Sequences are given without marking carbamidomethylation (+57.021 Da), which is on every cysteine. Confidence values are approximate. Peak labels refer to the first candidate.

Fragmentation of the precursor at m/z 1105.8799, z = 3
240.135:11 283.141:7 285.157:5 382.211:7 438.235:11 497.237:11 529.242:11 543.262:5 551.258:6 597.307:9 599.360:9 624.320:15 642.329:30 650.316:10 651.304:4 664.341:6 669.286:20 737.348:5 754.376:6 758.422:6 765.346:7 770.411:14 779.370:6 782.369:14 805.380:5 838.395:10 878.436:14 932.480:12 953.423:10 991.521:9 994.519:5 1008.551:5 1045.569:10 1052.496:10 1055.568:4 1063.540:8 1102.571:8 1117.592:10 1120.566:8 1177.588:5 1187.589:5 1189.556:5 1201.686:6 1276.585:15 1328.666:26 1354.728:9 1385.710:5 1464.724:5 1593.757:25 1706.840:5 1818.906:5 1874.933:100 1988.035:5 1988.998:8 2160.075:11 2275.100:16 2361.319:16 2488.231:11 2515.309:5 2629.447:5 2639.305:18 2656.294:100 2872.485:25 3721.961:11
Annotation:
438.24,y4
650.32,y6
737.35,y7
838.40,y8
953.42,y9
1052.50,y10
1189.56,y11
1276.59,y12
1593.76,y15
1706.84,y16
1874.93,y18
1988.04,y19
994.52,y19^2
2160.08,y21
2275.10,y22
1187.59,y23^2
2488.23,y24
2656.29,y26
1328.67,y26^2
2639.31,y26-17
240.14,b3-18
529.24,b6-18
642.33,b7-18
283.14,int PAN
285.16,int ANV
382.21,int PANV
497.24,int PANVD
599.36,int PAIGFI
Putative peptide: GTVMGTLPANVDGDIPAIGFISHVDTSPDFSGK (0.99)
Modifications: none; Formula: C146H227N37O49S; Theoretical neutral mass: 3314.6129 Da; Precursor mass error: +1.5 ppm; Matched intensity: 61%; Bond coverage: 17 of 32; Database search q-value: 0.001; From protein: Peptidase T (pepT, A0A7H8UJ51); Location: 56-88; Residues the ladder does not order: G1-L7, P8-A9, G13-D14, P16-A17, G19-I21, P28-D29, F30-K33

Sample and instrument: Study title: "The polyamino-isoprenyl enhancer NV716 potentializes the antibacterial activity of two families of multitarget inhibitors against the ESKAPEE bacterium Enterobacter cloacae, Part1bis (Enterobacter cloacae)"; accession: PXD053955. Sample source (organism): Enterobacter cloacae. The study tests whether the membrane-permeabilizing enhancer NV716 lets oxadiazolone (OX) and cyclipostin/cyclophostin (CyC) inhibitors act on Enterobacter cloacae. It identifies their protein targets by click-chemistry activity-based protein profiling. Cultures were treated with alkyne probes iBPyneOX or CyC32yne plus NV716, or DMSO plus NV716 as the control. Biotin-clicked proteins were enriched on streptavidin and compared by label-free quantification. Experimental condition: strain: ATCC 23355; material: cell lysate; extract: streptavidin enrichment of click-labelled proteins. The protease here was trypsin. Instrument for these spectra: Q Exactive Plus. Processing: isotope clusters collapsed and converted to charge 1; other peaks left as measured.